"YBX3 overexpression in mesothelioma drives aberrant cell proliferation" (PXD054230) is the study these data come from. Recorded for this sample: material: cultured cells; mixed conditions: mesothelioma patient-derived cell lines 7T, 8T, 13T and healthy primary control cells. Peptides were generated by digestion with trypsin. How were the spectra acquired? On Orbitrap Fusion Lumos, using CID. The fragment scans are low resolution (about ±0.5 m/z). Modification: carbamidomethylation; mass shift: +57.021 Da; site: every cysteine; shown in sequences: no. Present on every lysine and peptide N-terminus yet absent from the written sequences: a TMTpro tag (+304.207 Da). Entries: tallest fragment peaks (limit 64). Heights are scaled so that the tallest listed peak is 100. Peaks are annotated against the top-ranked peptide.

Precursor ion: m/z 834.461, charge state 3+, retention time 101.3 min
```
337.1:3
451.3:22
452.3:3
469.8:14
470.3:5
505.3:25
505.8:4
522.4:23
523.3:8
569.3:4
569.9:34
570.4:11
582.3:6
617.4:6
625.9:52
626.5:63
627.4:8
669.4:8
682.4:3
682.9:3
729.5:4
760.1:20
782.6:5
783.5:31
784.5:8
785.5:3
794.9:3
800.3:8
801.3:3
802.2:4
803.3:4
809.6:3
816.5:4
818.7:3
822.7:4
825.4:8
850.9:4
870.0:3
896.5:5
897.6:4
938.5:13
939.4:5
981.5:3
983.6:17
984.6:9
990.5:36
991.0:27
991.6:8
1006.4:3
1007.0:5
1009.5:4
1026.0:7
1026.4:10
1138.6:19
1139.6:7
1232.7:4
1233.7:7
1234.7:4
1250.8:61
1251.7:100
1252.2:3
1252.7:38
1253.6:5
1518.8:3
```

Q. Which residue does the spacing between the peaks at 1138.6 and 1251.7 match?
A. The observed gap, 113.1, agrees with the residue mass of leucine or isoleucine (L/I), 113.1.

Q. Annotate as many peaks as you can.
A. 451.3: y1, 522.4: y2, 669.4: y3, 783.5: y4, 896.5: y5, 983.6: y6, 1250.8: y9, 625.9: y9(2+), 682.4: y10(2+), 782.6: y12(2+), 523.3: b2, 825.4: b6, 938.5: b7, 469.8: b7(2+), 1009.5: b8, 1138.6: b9, 569.9: b9(2+), 1251.7: b10, 1518.8: b13, 760.1: b13(2+), 1026.4: b18(2+), 1232.7: y9-18, 505.3: b2-18 or b8(2+), 990.5: b17(2+) or y17(2+), 452.3: y1 M+1, 784.5: y4 M+1, 939.4: b7 M+1, 984.6: y6 M+1, 1139.6: b9 M+1

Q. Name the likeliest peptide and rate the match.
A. SMMGGGLAEIPGLSINFAK (very strong, 99%)

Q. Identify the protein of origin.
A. Peroxisomal multifunctional enzyme type 2 (HSD17B4, P51659), residues 385 to 403.

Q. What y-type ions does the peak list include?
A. y1, y2, y3, y4, y5, y6, y9, y10 and y12.